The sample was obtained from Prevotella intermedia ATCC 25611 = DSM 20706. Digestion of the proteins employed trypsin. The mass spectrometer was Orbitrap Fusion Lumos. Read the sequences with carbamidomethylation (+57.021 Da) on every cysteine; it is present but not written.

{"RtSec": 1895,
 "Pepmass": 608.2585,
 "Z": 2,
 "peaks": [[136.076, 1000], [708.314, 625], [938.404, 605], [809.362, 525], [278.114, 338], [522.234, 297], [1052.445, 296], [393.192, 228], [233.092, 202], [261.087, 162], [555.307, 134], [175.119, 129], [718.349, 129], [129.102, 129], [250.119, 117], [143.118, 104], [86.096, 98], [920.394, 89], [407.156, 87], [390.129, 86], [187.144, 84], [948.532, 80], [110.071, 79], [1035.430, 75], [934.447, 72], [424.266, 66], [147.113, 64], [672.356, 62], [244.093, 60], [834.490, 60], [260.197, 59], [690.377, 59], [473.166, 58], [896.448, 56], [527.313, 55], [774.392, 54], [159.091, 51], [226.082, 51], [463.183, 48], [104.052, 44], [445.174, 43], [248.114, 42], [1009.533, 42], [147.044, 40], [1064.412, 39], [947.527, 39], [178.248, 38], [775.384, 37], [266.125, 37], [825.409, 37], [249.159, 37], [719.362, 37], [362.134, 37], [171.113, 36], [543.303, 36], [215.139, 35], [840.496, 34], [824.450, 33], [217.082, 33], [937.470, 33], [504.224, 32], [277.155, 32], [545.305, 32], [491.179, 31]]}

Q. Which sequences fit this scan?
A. YNETWESMR (confidence 99%)

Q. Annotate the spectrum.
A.
immonium M: 104.052
immonium Y: 136.076
immonium W: 159.091
y1: 175.119
int. ES: 217.082
int. NE-H2O: 226.082
int. NE: 244.093
a2: 250.119
b2-NH3: 261.087
b2: 278.114
b3-NH3: 390.129
y3: 393.192
b3: 407.156
b4-NH3: 491.179
y4-H2O: 504.224
y4: 522.234
y5: 708.314
y6: 809.362
y7-H2O: 920.394
y7: 938.404
y8: 1052.445